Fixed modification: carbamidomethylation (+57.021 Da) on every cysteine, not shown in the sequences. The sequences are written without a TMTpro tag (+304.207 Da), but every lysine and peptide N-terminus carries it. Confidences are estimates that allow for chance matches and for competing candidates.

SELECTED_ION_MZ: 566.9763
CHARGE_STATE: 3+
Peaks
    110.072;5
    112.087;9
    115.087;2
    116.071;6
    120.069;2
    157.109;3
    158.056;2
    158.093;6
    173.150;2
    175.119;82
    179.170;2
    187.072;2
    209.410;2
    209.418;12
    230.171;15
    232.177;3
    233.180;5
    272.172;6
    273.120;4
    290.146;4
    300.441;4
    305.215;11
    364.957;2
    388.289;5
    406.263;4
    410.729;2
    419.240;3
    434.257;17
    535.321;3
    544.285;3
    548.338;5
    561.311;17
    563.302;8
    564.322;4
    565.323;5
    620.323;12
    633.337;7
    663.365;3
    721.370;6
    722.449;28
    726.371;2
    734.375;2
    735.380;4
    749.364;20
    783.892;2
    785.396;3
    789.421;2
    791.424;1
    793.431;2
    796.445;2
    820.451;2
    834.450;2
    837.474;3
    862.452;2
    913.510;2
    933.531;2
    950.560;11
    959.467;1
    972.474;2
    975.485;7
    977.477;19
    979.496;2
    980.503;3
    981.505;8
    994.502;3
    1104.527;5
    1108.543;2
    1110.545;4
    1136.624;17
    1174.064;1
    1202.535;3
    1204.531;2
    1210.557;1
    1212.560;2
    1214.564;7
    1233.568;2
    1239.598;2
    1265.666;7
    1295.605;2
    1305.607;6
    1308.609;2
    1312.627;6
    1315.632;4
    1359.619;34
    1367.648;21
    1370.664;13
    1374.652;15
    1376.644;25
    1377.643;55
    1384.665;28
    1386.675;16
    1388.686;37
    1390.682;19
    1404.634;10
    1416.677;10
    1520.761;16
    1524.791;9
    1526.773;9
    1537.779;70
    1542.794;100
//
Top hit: EEGELDKDR
Certainty: 0.99
PTMs: only the fixed ones
Molecular formula: C59[13C]14H121N15[15N]4O26
Calculated monoisotopic mass: 1697.9081 Da
Intensity explained: 30%
Backbone bonds with an ion: 8 of 8
From protein: Titin (TTN, Q8WZ42)
Organism: Homo sapiens
Order not shown by the fragments: none
Peak identities:
mz,ion
112.087,immonium R-NH3
157.109,y1-H2O
158.093,y1-NH3
175.119,y1
273.120,y2-NH3
290.146,y2
305.215,cleaved tag
406.263,a1
410.729,y4-NH3^2
419.240,y4^2
434.257,b1
563.302,b2
620.323,b3
633.337,y8^2
663.365,DKD internal
721.370,a4
722.449,y3
749.364,b4
820.451,y4-NH3
834.450,a5
837.474,y4
862.452,b5
933.531,y5-NH3
950.560,y5
959.467,b6-H2O
977.477,b6
1136.624,y7
1265.666,y8

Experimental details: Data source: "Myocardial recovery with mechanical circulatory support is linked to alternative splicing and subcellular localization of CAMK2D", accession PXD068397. This one is from Homo sapiens. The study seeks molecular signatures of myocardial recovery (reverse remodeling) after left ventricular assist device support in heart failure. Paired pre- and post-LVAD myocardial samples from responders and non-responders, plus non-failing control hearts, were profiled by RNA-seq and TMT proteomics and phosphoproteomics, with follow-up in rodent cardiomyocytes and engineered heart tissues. Protease: trypsin. The peptides were measured on Q Exactive HF-X. Multiply charged fragments may be listed at their singly charged m/z, since the data were charge-deconvoluted.